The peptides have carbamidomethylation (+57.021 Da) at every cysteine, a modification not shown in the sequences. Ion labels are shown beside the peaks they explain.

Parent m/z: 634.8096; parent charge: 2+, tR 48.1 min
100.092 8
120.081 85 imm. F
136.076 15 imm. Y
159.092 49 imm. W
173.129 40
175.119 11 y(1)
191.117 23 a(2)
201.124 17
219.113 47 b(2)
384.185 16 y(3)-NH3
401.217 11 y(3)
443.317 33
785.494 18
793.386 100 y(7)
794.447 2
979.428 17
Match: FAAWSAAYPER
ID confidence: good
Calculated mass: 1267.5986 Da; Explained intensity: 73%; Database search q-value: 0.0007; Protein: Transketolase (HMPREF9195_01906, A0AA87TEG7); Location: 312-322; Observed mass: 1267.605 Da; Residues whose order the peaks leave open: F1-A2, A3-W4, S5-Y8, P9-E10

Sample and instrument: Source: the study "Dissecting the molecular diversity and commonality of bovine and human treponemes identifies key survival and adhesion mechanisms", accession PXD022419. Conditions of this sample: material: cell pellet. Cleavage enzyme: trypsin. Instrument = Q Exactive.